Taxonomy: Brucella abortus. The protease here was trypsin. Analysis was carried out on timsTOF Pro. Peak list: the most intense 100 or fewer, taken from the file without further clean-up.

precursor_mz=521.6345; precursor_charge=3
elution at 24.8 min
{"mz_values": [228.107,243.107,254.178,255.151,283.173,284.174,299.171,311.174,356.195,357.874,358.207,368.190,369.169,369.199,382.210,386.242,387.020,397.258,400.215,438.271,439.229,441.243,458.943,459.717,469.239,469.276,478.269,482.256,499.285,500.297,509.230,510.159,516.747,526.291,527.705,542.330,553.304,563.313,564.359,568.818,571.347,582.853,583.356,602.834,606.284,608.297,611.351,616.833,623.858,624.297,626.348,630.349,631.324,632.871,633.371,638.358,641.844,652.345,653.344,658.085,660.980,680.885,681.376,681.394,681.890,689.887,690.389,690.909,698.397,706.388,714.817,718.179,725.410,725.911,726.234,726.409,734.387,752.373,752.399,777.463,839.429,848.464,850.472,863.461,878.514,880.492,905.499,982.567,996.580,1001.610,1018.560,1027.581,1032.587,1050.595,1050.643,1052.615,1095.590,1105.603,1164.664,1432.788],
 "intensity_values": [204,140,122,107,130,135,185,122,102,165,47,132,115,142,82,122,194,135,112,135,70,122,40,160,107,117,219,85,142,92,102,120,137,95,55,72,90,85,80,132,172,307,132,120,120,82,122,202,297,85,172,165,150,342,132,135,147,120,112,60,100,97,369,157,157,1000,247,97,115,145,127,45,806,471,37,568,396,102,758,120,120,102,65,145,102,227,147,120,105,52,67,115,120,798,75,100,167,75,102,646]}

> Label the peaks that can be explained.
| m/z | ion |
|---|---|
| 284.174 | y2+ |
| 397.258 | y3+ |
| 526.291 | y4+ |
| 752.399 | y6+ |
| 880.492 | y7+ |
| 1050.595 | y9+ |
| 632.871 | y11++ |
| 689.887 | y12++ |
| 725.410 | y13++ |
| 299.171 | b3+ |
| 400.215 | b4+ |
| 734.387 | y6-H2O+ |
| 368.190 | y6-NH3++ |
| 863.461 | y7-NH3+ |
| 1032.587 | y9-H2O+ |
| 623.858 | y11-H2O++ |
| 680.885 | y12-H2O++ |
| 681.376 | y12-NH3++ |
| 1432.788 | y13-NH3+ |
| 382.210 | b4-H2O+ |
| 553.304 | b6-NH3+ |
| 633.371 | y11++ isotope |
| 690.389 | y12++ isotope |
| 725.911 | y13++ isotope |
| 726.409 | y13++ 2nd isotope |

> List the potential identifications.
- IANTLGIKPEELHK, 99%

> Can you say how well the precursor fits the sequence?
The error is -0.7 ppm relative to the theoretical m/z of 521.6349.

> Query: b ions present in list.
b3 and b4.

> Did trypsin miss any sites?
Zero.

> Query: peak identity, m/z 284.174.
It is y2+ at m/z 284.174: the last 2 residues (HK), charge 1+.